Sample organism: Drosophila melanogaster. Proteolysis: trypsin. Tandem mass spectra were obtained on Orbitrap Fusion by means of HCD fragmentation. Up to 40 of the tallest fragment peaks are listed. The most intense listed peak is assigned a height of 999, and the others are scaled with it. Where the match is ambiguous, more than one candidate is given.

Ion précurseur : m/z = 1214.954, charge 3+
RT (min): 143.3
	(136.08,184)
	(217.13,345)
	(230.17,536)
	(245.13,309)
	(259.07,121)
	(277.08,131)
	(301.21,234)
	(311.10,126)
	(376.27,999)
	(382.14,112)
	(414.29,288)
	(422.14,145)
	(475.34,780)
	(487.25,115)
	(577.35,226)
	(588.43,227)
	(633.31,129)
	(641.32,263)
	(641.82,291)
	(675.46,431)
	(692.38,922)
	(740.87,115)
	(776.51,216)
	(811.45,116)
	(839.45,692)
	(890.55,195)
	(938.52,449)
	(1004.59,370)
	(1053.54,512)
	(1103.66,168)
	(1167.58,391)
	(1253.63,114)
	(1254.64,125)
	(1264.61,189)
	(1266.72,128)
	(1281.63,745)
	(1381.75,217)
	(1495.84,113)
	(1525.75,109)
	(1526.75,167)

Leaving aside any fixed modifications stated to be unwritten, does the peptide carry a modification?
Yes, the peptide is modified: a TMT 6/10/11-plex tag on the N-terminus, oxidation on M14 and a TMT 6/10/11-plex tag on K27.

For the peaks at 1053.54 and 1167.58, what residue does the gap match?
A gap of 114.04 fits asparagine (N), residue mass 114.04.

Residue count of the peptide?
Its length is 27 residues.

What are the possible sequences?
{"(tmt)-ALYDFVDNNPFIEM(ox)YAIDYVNNTSIVK(tmt)": "near certain"}

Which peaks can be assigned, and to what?
376.27 = y1, 692.38 = b4, 475.34 = y2, 1281.63 = b9, 839.45 = b5, 230.17 = intact tag, 1053.54 = b7, 938.52 = b6, 675.46 = y4, 1167.58 = b8, 1004.59 = y7, 217.13 = int(PF-CO), 245.13 = int(PF), 414.29 = b2, 301.21 = b1, 588.43 = y3, 577.35 = b3, 1381.75 = y10, 776.51 = y5, 890.55 = y6, 1264.61 = b9-NH3, 136.08 = Y immonium, 1103.66 = y8, 1526.75 = b11+i, 277.08 = int(EM(ox)), 1266.72 = y9, 311.10 = int(M(ox)Y), 1254.64 = a9+i, 259.07 = int(EM(ox)-H2O), 811.45 = a5, 487.25 = int(PFIE), 1253.63 = a9, 382.14 = int(M(ox)YA), 1525.75 = b11

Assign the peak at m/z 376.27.
The ion y1 gives the peak at m/z 376.27; it corresponds to the last residue (K), charge 1+.

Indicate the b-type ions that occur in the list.
b1, b2, b3, b4, b5, b6, b7, b8, b9 and b11.